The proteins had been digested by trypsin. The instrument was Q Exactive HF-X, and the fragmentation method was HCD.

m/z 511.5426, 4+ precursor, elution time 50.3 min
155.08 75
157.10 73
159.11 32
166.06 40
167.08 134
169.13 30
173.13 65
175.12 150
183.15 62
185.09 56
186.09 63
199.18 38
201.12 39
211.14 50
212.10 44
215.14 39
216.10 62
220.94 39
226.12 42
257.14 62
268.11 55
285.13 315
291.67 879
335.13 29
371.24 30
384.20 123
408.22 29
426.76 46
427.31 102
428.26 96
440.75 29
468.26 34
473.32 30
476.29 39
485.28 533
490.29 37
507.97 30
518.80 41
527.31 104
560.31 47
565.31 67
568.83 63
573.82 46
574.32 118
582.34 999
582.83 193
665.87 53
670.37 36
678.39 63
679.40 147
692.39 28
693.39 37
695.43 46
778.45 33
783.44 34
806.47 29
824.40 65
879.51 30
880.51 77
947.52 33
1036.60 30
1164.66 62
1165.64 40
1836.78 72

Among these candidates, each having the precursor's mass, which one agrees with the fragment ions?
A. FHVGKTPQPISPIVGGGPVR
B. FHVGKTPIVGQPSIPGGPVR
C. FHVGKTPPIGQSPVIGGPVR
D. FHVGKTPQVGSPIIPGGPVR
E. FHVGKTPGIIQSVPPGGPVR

Which one? B, FHVGKTPIVGQPSIPGGPVR. b and y ions with a match: 7 for A, 18 for B, 7 for C, 10 for D and 11 for E.

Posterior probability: 0.99
Peak annotations: 155.08 is internal PG; 157.10 is internal VG; 167.08 is internal PS-H2O; 173.13 is internal SI-CO; 175.12 is y1; 183.15 is internal PI-CO; 185.09 is internal PS; 186.09 is internal GQ; 201.12 is internal SI; 211.14 is internal PI; 212.10 is internal PGG; 226.12 is internal QP; 257.14 is a2; 285.13 is b2; 291.67 is y6(2+); 371.24 is y3; 384.20 is b3; 408.22 is internal PGGPV; 428.26 is y4; 440.75 is b8(2+); 468.26 is y5-NH3; 485.28 is y5; 490.29 is b9(2+); 518.80 is b10(2+); 565.31 is y6-NH3; 573.82 is b11-H2O(2+); 574.32 is b11-NH3(2+); 582.34 is y6; 582.83 is b11(2+); 665.87 is b13-H2O(2+); 670.37 is b6; 678.39 is y7-NH3; 695.43 is y7; 879.51 is y9; 880.51 is b8; 1036.60 is b10; 1164.66 is b11